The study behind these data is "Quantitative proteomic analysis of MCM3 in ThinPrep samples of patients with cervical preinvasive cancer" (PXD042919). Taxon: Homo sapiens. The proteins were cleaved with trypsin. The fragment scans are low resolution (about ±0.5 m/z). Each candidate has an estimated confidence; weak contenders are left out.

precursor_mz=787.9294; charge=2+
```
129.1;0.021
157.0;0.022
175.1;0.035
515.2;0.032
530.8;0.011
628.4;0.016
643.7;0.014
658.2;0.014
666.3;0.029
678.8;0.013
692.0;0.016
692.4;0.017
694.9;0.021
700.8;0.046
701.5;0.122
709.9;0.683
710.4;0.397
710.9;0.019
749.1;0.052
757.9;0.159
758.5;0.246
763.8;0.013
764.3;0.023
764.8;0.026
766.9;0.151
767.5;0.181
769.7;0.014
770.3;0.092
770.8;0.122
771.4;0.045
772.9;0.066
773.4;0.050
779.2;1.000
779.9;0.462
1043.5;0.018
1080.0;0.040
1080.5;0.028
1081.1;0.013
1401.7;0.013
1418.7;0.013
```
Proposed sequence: RGFSANSARLPGVSR
Posterior probability: 90%
Elemental formula: C66H111N25O20 | Monoisotopic mass: 1573.8437 Da | Mass error: +0.3 ppm | Observed mass: 1573.844 Da | Residues the ladder does not order: G2-R9, P11-S14
Fragment matches: a1+ = 129.1 | y1-H2O+ = 157.0 | y1+ = 175.1 | y5+ = 515.2 | y6+ = 628.4 | y14++ = 709.9 | y7-NH3+ = 767.5 | b8-H2O+ = 773.4 | p-H2O++ = 779.2 | p-NH3++ = 779.9